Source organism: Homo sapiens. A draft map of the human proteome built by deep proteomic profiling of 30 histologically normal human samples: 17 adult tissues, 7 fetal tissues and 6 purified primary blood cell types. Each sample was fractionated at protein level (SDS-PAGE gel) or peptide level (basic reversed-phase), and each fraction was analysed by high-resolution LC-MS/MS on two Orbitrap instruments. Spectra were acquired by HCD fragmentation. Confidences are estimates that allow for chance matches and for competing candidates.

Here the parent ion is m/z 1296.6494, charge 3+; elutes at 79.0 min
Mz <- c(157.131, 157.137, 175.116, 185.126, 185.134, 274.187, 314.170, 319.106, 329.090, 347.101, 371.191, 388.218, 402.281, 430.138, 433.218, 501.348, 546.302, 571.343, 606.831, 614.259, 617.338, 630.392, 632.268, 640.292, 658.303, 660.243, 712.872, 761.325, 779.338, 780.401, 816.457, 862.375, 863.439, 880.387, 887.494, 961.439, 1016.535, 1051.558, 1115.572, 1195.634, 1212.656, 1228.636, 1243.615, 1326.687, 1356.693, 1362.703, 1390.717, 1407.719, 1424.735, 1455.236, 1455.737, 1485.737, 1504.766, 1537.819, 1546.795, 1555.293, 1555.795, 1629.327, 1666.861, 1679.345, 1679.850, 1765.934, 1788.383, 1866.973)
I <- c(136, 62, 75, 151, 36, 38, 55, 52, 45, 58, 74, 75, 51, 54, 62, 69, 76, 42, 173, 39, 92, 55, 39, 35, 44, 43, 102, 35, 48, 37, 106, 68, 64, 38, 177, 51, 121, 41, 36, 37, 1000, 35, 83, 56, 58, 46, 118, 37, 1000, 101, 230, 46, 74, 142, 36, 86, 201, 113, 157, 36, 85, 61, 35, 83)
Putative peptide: ALEGC[Carbamidomethyl]TFTVEGAGLTEEQKTVEIPDPVEAGEEVKVR
Confidence in the match: 99%
Elemental formula: C167H271N43O61S
Error: +3.0 ppm
Share of listed intensity explained: 82%
Measured neutral mass: 3886.926 Da
Order not fixed by the main ion series: A1-L2, G11-A12, G13-K19, P24-D25, P26-V27, G30-E31
Peak identities: 1424.735 is y(13), 1212.656 is y(11), 1455.737 is y(27)²⁺ iso1, 1555.795 is y(29)²⁺ iso1, 887.494 is y(8), 606.831 is y(11)²⁺, 1666.861 is y(15), 185.126 is b(2), 1537.819 is y(14), 157.131 is a(2), 1016.535 is y(9), 1390.717 is y(26)²⁺, 816.457 is y(7), 712.872 is y(13)²⁺, 1455.236 is y(27)²⁺, 1555.293 is y(29)²⁺, 1679.850 is y(31)²⁺ iso1, 1866.973 is y(17), 175.116 is y(1), 371.191 is b(4), 1504.766 is y(28)²⁺, 501.348 is y(4), 862.375 is b(8)-H2O, 1765.934 is y(16), 347.101 is int(EGC[Carbamidomethyl]), 1326.687 is y(24)²⁺, 314.170 is b(3), 630.392 is y(5), 319.106 is int(GC[Carbamidomethyl]T), 402.281 is y(3), 961.439 is b(9)-H2O, 779.338 is b(7), 329.090 is int(EGC[Carbamidomethyl]-H2O), 614.259 is b(6)-H2O, 632.268 is b(6), 274.187 is y(2), 880.387 is b(8), 1407.719 is y(13)-NH3, 1195.634 is y(11)-NH3, 1679.345 is y(31)²⁺, 1546.795 is y(29)-NH3²⁺, 761.325 is b(7)-H2O